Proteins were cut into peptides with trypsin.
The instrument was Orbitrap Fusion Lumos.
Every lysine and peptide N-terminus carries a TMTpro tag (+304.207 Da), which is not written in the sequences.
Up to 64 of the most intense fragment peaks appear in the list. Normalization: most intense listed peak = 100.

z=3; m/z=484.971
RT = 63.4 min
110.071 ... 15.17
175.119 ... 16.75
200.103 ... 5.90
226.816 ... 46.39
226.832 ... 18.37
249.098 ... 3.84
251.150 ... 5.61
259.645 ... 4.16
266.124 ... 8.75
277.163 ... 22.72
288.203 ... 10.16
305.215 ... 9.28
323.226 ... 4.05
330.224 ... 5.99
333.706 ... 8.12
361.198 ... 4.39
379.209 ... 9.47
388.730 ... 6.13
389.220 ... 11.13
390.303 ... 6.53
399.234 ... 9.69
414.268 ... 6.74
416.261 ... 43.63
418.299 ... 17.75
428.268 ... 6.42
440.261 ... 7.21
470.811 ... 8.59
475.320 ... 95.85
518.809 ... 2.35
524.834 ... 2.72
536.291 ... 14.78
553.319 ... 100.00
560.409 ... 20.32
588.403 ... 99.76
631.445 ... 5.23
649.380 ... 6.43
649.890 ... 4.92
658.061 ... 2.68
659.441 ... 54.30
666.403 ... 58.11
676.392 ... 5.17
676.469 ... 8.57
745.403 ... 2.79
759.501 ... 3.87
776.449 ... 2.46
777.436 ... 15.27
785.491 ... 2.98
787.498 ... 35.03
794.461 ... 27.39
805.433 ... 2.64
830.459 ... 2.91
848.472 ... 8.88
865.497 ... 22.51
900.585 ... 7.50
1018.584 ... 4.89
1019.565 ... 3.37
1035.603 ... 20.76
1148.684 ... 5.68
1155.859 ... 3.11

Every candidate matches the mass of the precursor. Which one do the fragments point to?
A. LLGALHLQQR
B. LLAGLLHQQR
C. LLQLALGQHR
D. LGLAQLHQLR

LGLAQLHQLR, option D. Ion types: b and y; matched: 7 for A, 5 for B, 5 for C and 16 for D.

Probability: 99%
Fragment matches: 175.119 -> y1 | 288.203 -> y2 | 416.261 -> y3 | 553.319 -> y4 | 277.163 -> y4++ | 666.403 -> y5 | 333.706 -> y5++ | 794.461 -> y6 | 865.497 -> y7 | 1035.603 -> y9 | 418.299 -> b1 | 475.320 -> b2 | 588.403 -> b3 | 659.441 -> b4 | 787.498 -> b5 | 900.585 -> b6 | 399.234 -> y3-NH3 | 536.291 -> y4-NH3 | 649.380 -> y5-NH3 | 777.436 -> y6-NH3 | 389.220 -> y6-NH3++ | 848.472 -> y7-NH3 | 1018.584 -> y9-NH3 | 390.303 -> a1 | 560.409 -> a3 | 631.445 -> a4 | 759.501 -> a5 | 200.103 -> internal-AQ | 251.150 -> internal-LH | 266.124 -> internal-HQ | 379.209 -> internal-QLH | 110.071 -> imm H | 305.215 -> cleaved tag